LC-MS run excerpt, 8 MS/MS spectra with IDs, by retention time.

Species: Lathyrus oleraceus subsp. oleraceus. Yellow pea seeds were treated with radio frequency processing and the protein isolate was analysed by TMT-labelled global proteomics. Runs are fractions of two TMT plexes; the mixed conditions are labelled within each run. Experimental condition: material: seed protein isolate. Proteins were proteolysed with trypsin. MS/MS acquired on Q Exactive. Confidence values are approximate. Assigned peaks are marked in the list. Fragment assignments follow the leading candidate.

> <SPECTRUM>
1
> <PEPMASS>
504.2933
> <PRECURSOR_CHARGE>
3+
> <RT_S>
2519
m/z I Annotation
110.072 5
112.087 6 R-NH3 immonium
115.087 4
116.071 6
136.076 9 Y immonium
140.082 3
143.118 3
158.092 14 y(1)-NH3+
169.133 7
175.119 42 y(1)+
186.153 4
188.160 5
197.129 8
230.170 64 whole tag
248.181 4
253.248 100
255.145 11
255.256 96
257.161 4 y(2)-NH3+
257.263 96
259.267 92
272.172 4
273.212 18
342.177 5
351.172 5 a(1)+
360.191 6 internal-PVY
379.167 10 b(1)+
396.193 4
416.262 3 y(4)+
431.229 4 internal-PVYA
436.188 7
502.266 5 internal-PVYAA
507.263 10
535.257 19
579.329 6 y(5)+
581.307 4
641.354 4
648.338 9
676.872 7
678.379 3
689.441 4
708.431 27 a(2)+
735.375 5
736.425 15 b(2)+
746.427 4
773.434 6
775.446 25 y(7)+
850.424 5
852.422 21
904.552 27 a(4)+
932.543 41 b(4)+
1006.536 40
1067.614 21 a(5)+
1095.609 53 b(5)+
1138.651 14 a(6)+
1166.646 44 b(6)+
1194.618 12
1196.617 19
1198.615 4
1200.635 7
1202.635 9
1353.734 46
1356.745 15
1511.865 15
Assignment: [+229.1629]-C[+45.9877]K[+229.1629]PVYAAVR
Assignment confidence: very likely

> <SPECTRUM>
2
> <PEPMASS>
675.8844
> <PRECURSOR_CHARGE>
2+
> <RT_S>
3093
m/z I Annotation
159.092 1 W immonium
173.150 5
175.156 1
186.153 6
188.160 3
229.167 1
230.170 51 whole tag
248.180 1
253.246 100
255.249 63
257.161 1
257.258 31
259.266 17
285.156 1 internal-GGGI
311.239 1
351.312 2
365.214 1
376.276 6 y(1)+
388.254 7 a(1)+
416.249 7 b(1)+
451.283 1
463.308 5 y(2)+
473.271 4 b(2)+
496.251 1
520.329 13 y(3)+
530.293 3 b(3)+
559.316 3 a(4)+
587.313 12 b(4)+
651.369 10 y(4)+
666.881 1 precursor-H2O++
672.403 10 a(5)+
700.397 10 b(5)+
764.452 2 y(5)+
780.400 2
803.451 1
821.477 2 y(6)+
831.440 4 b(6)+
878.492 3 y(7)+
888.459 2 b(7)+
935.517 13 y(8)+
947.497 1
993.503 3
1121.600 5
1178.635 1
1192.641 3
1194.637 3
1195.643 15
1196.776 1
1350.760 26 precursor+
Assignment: [TMT6plex]-WGGGIMGSK[TMT6plex]
Assignment confidence: near certain

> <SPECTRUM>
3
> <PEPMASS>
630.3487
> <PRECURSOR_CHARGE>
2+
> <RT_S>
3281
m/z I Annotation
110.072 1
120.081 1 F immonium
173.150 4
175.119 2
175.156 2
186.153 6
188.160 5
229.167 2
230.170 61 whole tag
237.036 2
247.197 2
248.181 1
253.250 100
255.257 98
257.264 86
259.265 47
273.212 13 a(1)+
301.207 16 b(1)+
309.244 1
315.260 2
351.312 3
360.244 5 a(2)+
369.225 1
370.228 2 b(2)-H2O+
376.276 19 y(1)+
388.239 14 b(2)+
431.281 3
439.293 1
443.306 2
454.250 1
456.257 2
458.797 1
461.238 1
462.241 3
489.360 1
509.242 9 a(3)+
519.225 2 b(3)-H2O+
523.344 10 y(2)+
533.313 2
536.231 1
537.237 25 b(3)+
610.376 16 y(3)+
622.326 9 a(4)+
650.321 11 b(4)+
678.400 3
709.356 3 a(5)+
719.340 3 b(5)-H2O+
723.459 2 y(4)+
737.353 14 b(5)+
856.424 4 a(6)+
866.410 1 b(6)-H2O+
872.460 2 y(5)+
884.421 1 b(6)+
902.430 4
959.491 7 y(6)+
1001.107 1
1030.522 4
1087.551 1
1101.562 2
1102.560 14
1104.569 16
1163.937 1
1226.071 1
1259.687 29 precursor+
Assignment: [+229.1629]-ASC[+45.9877]ISFK[+229.1629]
Assignment confidence: very likely

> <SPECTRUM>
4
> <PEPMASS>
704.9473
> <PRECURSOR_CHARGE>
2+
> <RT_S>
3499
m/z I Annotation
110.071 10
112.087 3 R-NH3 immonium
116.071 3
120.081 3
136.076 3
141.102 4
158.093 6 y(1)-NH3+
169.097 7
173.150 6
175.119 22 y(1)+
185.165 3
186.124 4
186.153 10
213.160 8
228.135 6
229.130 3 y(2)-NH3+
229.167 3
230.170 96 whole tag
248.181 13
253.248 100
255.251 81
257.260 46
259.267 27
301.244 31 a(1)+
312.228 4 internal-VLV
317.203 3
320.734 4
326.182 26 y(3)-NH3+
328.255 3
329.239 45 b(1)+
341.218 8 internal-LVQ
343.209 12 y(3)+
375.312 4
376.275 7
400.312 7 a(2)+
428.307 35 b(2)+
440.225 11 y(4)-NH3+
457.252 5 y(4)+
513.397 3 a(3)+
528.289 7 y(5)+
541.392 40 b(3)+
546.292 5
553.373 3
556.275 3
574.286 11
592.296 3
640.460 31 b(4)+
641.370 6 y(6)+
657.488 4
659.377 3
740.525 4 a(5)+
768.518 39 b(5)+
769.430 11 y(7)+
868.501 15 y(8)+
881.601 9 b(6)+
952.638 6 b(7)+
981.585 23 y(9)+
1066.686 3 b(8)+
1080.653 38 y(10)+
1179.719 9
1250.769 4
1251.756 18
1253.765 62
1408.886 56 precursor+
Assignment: [TMT6plex]-VVLVQIANPAR
Assignment confidence: near certain

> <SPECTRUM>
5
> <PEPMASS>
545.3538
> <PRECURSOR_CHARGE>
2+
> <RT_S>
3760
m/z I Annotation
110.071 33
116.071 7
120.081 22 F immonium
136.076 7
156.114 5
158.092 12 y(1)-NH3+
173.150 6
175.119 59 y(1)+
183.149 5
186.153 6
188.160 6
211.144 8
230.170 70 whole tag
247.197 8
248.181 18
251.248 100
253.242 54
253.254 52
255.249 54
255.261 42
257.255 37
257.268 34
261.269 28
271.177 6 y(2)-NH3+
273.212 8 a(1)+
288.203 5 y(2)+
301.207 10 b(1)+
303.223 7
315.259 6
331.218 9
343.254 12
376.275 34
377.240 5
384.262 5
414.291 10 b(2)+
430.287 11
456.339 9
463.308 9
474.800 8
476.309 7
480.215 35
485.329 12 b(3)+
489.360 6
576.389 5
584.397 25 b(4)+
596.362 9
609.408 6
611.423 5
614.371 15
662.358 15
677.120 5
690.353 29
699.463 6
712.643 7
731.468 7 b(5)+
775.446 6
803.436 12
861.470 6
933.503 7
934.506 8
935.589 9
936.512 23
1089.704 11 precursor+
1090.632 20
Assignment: [TMT6plex]-ALAVFALR
Assignment confidence: near certain

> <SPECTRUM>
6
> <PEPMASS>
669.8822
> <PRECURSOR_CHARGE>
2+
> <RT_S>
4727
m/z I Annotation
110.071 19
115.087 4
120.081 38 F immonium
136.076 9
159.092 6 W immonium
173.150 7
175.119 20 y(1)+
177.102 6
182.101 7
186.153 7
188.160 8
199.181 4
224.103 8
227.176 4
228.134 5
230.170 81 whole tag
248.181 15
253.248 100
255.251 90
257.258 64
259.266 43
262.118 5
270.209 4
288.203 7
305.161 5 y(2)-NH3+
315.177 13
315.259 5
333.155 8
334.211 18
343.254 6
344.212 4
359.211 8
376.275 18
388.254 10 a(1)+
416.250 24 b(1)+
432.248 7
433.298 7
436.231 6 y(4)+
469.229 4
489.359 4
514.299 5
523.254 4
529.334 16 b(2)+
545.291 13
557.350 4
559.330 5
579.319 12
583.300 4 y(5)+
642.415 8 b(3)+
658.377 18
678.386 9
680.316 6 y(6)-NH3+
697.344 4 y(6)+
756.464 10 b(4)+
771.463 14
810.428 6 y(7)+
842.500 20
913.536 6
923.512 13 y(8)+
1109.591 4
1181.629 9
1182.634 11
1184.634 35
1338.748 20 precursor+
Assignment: [TMT6plex]-WLLNFGGFR
Assignment confidence: near certain

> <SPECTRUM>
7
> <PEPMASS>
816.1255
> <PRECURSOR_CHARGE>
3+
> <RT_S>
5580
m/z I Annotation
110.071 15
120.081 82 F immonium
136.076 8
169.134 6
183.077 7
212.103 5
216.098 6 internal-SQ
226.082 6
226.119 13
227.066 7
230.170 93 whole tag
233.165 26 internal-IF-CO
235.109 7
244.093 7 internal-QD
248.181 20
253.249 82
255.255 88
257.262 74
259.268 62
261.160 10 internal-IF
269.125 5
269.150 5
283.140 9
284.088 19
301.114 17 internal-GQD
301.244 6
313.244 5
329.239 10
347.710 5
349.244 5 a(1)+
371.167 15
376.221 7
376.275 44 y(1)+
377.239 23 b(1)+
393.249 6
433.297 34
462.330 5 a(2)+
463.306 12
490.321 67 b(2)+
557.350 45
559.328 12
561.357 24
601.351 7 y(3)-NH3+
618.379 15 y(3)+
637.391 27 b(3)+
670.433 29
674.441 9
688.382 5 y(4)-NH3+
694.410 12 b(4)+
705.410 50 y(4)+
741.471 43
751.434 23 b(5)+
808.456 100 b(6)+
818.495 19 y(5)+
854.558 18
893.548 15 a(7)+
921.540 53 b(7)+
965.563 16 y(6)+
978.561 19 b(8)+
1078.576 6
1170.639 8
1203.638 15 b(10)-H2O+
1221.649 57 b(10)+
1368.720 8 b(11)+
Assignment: [TMT6plex]-FIFGGGLGQDFIFISQNK[TMT6plex]
Assignment confidence: near certain

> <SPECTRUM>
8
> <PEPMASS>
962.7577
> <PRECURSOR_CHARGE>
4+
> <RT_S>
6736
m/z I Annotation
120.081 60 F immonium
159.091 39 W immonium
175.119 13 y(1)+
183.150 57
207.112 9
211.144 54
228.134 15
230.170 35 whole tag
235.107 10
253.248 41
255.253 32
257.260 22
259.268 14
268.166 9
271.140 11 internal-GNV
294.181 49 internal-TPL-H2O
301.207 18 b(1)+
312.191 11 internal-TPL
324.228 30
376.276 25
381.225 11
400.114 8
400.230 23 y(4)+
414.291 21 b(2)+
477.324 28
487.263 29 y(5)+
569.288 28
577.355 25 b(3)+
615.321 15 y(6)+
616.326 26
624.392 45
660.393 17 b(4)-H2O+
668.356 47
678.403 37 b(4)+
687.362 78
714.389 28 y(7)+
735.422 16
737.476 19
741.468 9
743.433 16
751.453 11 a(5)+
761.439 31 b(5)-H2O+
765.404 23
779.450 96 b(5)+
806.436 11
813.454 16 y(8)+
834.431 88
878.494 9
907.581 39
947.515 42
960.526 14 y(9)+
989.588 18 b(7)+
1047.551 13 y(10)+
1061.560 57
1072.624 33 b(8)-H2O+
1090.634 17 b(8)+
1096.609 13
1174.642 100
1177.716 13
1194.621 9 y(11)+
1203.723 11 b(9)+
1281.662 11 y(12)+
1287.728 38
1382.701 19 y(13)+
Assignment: [TMT6plex]-ALYTTPLTLWDDATGNVASFVTSFSFVVQSPAGR
Assignment confidence: very likely
Likely co-fragmented peptide: [TMT6plex]-DSHVPILAPLPIGFAVFLVHLATIPITGTGINPAR [z=4] - b(3)+ 569.288, b(4)+ 668.356, b(5)+ 765.404, b(6)+ 878.494, y(11)+ 1096.609